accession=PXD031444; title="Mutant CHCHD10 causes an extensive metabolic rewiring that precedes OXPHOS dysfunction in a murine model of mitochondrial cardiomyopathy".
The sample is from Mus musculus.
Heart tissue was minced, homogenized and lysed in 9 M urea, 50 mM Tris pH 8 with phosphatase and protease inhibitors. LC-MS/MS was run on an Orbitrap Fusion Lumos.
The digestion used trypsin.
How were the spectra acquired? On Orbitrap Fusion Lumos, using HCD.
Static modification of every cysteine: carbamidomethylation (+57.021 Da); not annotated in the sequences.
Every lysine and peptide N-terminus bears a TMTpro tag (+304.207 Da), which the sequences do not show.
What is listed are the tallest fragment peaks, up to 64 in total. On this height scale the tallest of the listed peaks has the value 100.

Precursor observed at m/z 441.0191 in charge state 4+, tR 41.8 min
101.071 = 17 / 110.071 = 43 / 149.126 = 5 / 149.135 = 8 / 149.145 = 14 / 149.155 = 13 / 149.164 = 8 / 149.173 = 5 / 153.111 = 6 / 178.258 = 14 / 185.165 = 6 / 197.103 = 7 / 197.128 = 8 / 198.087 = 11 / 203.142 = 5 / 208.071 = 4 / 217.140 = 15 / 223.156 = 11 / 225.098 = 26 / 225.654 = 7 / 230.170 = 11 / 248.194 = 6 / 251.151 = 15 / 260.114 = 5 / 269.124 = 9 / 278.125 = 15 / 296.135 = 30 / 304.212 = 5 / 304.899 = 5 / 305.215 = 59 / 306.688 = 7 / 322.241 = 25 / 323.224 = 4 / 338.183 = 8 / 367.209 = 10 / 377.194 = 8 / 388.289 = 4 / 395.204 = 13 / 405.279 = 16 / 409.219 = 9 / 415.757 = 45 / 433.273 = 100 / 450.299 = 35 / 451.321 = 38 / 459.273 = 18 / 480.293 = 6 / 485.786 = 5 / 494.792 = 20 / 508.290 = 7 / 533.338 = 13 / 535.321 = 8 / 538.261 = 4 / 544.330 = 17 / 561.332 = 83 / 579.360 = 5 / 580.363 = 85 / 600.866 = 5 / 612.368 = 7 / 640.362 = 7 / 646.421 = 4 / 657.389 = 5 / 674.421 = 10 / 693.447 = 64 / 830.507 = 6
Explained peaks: 451.321 y1 +K | 580.363 y2 +E | 693.447 y3 +L | 830.507 y4 +H | 415.757 y4^2 | 459.273 y5^2 +S | 494.792 y6^2 +A | 544.330 y7^2 +V | 600.866 y8^2 +L | 433.273 b1 +Q | 561.332 b2 +Q | 674.421 b3 +L | 485.786 y6-H2O^2 | 535.321 y7-H2O^2 | 657.389 b3-NH3 | 405.279 a1 | 533.338 a2 | 646.421 a3 | 197.103 int. SH-CO | 223.156 int. HL-CO | 225.098 int. SH | 251.151 int. HL | 278.125 int. ASH-H2O | 296.135 int. ASH | 338.183 int. SHL | 395.204 int. VASH | 409.219 int. ASHL | 101.071 Q immonium | 110.071 H immonium | 305.215 intact tag
Candidate peptides: {"QQLVASHLEK": "99%"}
Mods: only the fixed ones
Formula: C66[13C]14H135N17[15N]4O22
Backbone bonds with an ion: 9 of 9
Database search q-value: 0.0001
Source protein: Dynactin subunit 2 (Dctn2, Q99KJ8)
Protein positions: 147-156
Protein's organism: Mus musculus
Order not fixed by the main ion series: none